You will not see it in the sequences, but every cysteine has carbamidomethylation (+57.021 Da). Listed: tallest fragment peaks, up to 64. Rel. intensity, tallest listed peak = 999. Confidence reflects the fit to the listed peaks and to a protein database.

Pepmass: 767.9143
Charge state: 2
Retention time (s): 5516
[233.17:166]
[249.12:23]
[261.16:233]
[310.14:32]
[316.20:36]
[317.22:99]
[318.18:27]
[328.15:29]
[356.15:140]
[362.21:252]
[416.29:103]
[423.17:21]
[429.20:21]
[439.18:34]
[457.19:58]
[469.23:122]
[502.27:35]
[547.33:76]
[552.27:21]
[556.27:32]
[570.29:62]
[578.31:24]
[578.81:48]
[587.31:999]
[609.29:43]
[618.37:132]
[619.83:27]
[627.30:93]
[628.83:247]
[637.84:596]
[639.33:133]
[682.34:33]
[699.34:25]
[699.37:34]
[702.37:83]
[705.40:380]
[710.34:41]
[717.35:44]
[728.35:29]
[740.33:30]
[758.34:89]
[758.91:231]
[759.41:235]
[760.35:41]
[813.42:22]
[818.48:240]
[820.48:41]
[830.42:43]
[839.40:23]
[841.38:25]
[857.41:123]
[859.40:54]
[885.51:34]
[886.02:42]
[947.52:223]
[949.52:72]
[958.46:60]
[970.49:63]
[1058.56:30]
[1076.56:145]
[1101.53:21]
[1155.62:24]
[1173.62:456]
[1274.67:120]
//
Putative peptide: LFTPEEISAMVLGK
Match confidence: toss-up
Competing matches: IFTPEEISAMVLGK (toss-up)
Mass alone cannot separate the I and L versions.
Interpreted peaks (top candidate): 317.22 y3 | 416.29 y4 | 547.33 y5 | 618.37 y6 | 705.40 y7 | 818.48 y8 | 947.52 y9 | 1076.56 y10 | 1173.62 y11 | 587.31 y11++ | 1274.67 y12 | 637.84 y12++ | 261.16 b2 | 362.21 b3 | 717.35 b6 | 830.42 b7 | 1058.56 y10-H2O | 1155.62 y11-H2O | 578.31 y11-H2O++ | 628.83 y12-H2O++ | 702.37 y13-H2O++ | 699.34 b6-H2O | 970.49 b9-H2O | 1101.53 b10-H2O | 233.17 a2 | 758.91 prec-H2O++ | 249.12 internal-FT | 310.14 internal-TPE-H2O | 328.15 internal-TPE | 356.15 internal-PEE | 457.19 internal-TPEE | 469.23 internal-PEEI | 627.30 internal-PEEISA | 759.41 prec-H2O++ isotope

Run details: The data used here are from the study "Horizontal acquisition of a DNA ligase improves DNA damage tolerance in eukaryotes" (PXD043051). The sample is from Adineta vaga. Sample details: material: whole animal soluble protein extract. Cleavage enzyme: trypsin. Data acquired on timsTOF Pro.